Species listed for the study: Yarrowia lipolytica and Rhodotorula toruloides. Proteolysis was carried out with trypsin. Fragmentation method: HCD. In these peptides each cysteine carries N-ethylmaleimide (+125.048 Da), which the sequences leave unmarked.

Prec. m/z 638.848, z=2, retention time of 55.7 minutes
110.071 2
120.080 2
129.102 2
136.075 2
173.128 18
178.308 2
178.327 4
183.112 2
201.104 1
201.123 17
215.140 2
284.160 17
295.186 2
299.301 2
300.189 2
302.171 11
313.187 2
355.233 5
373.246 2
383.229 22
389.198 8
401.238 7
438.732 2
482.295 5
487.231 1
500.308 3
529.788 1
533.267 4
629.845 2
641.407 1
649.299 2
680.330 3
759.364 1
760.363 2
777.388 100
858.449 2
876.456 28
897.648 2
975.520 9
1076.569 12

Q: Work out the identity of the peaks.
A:
imm F: 120.080
y1-H2O+: 129.102
a2+: 173.128
b2-H2O+: 183.112
b2+: 201.123
internal LT: 215.140
b3-H2O+: 284.160
internal TVV: 300.189
b3+: 302.171
a4+: 373.246
b4-H2O+: 383.229
y7++: 389.198
b4+: 401.238
y8++: 438.732
b5-H2O+: 482.295
internal PFNQ: 487.231
b5+: 500.308
y10-H2O++: 529.788
y5+: 533.267
prec-H2O++: 629.845
y6+: 680.330
y7-NH3+: 760.363
y7+: 777.388
y8-H2O+: 858.449
y8+: 876.456
y9+: 975.520
y10+: 1076.569

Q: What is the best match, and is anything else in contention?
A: {"SLTVVPFNQGSK": "99%"}

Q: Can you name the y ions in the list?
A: y5, y6, y7, y8, y9 and y10.